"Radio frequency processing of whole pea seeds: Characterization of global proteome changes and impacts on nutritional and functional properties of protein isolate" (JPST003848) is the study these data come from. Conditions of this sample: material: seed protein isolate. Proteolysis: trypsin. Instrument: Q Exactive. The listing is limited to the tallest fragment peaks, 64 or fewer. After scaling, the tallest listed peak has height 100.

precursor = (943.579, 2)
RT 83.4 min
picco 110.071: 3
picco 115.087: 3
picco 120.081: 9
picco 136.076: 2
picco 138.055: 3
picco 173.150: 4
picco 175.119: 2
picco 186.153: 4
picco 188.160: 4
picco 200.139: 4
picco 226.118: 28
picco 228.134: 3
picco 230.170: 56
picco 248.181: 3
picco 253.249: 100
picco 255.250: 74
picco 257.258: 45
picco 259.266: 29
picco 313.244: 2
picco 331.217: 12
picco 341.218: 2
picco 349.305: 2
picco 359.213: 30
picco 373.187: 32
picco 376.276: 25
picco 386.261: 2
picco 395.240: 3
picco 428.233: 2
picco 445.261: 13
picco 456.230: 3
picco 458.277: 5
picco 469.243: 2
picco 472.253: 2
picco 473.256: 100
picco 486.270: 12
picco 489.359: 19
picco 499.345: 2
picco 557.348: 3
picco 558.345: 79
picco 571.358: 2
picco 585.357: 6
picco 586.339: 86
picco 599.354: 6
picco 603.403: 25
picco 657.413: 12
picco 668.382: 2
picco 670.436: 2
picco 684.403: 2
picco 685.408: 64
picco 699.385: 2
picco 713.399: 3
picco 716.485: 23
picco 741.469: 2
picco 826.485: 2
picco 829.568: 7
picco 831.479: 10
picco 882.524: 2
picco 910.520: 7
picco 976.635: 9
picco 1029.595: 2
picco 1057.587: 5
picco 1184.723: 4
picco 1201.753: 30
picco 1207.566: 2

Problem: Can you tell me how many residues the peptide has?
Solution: 12 residues.

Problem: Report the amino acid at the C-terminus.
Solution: Lysine (K).

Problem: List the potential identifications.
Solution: {"[TMT6plex]-ENIVPQFILNLK[TMT6plex]": 0.99}

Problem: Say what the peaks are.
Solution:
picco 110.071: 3 [unassigned]
picco 115.087: 3 [unassigned]
picco 120.081: 9 [immonium F]
picco 136.076: 2 [unassigned]
picco 138.055: 3 [unassigned]
picco 173.150: 4 [unassigned]
picco 175.119: 2 [unassigned]
picco 186.153: 4 [unassigned]
picco 188.160: 4 [unassigned]
picco 200.139: 4 [NI-CO internal]
picco 226.118: 28 [PQ internal]
picco 228.134: 3 [NI internal]
picco 230.170: 56 [intact tag]
picco 248.181: 3 [unassigned]
picco 253.249: 100 [unassigned]
picco 255.250: 74 [unassigned]
picco 257.258: 45 [unassigned]
picco 259.266: 29 [unassigned]
picco 313.244: 2 [unassigned]
picco 331.217: 12 [a1]
picco 341.218: 2 [ILN internal]
picco 349.305: 2 [unassigned]
picco 359.213: 30 [b1]
picco 373.187: 32 [PQF internal]
picco 376.276: 25 [y1]
picco 386.261: 2 [unassigned]
picco 395.240: 3 [unassigned]
picco 428.233: 2 [unassigned]
picco 445.261: 13 [a2]
picco 456.230: 3 [b2-NH3]
picco 458.277: 5 [unassigned]
picco 469.243: 2 [unassigned]
picco 472.253: 2 [VPQF internal]
picco 473.256: 100 [b2]
picco 486.270: 12 [PQFI internal]
picco 489.359: 19 [y2]
picco 499.345: 2 [unassigned]
picco 557.348: 3 [unassigned]
picco 558.345: 79 [a3]
picco 571.358: 2 [unassigned]
picco 585.357: 6 [unassigned]
picco 586.339: 86 [b3]
picco 599.354: 6 [PQFIL internal]
picco 603.403: 25 [y3]
picco 657.413: 12 [a4]
picco 668.382: 2 [b4-NH3]
picco 670.436: 2 [unassigned]
picco 684.403: 2 [unassigned]
picco 685.408: 64 [b4]
picco 699.385: 2 [unassigned]
picco 713.399: 3 [PQFILN internal]
picco 716.485: 23 [y4]
picco 741.469: 2 [unassigned]
picco 826.485: 2 [unassigned]
picco 829.568: 7 [y5]
picco 831.479: 10 [unassigned]
picco 882.524: 2 [a6]
picco 910.520: 7 [b6]
picco 976.635: 9 [y6]
picco 1029.595: 2 [a7]
picco 1057.587: 5 [b7]
picco 1184.723: 4 [y8-NH3]
picco 1201.753: 30 [y8]
picco 1207.566: 2 [unassigned]

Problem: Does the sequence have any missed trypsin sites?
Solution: The peptide contains none.

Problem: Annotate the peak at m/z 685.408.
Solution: m/z 685.408: b4, the first 4 residues (ENIV), charge 1+.